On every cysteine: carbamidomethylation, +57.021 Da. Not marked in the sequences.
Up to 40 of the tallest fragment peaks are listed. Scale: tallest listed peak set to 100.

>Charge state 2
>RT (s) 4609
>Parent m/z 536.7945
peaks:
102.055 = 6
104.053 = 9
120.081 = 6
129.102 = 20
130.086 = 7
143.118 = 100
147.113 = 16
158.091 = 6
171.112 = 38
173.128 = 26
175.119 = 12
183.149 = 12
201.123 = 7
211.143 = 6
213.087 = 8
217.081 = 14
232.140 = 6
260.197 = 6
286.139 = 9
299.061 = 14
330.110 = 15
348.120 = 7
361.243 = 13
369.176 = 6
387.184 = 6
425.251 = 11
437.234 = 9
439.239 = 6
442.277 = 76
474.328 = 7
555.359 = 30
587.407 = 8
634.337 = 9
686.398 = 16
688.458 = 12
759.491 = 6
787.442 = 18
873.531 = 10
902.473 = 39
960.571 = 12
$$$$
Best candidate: AVDTMIPIGR
ID confidence: 0.99
Modifications: none; Formula: C46H81N13O14S; Explained intensity: 67%; Precursor neutral mass: 1071.574 Da; Residues whose order the peaks leave open: A1-V2, P7-I8
Annotation:
a2: 143.118
y4: 442.277
y8: 902.473
b2: 171.112
y5: 555.359
y7: 787.442
y6: 686.398
int(DTM-18): 330.110
int(DT): 217.081
y1: 175.119
int(IP-28): 183.149
y4-17: 425.251
imm M: 104.053
b3: 286.139
int(DTM): 348.120
int(IP): 211.143
b4-18: 369.176
b4: 387.184
y2: 232.140
y1-17: 158.091

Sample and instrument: Digest: trypsin. Fragmentation: HCD; instrument: Q Exactive.